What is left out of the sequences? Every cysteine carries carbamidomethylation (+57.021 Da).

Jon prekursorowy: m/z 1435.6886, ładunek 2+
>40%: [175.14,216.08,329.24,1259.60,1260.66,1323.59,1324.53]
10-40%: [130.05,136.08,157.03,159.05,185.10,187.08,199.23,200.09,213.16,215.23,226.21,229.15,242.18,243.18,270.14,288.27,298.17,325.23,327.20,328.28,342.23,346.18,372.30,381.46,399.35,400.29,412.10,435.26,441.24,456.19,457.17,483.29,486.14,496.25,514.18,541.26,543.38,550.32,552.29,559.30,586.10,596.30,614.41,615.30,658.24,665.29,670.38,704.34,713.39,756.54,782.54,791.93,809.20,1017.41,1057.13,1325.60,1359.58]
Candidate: SQLALTWGTETFIVPQMSNTDDM[Oxidation]IR
Confidence in the match: highly likely, 90%
Runners-up: none found
Molecular formula: C124H196N32O42S2
Calculated monoisotopic mass: 2869.3626 Da
Explained intensity: 37%
Cleavages seen: 10 of 24
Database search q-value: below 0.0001
Species: Mycolicibacterium smegmatis
Precursor neutral mass: 2869.363 Da
Residues the ladder does not order: S1-Q2, L5-T6, W7-V14, P15-T20
Annotated peaks: 175.14 [y1], 288.27 [y2], 435.26 [y3], 550.32 [y4], 665.29 [y5], 1323.59 [y11], 216.08 [b2], 329.24 [b3], 400.29 [b4], 614.41 [b6], 270.14 [y2-H2O], 199.23 [b2-NH3], 496.25 [b5-NH3], 596.30 [b6-H2O], 782.54 [b7-H2O], 372.30 [a4], 159.05 [imm W], 1324.53 [y11 isotope]

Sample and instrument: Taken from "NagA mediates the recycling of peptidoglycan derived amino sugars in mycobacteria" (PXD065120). The sample was obtained from Mycolicibacterium smegmatis. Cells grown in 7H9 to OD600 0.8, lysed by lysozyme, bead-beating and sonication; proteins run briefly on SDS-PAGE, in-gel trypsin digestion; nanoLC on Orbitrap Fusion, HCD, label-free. Experimental condition: material: whole cells; medium: Middlebrook 7H9; time: mid-exponential phase (OD600 0.8); genotype: wild type. Peptides were generated by digestion with trypsin. MS instrument: Orbitrap Fusion. Fragment m/z values are accurate only to about 0.5.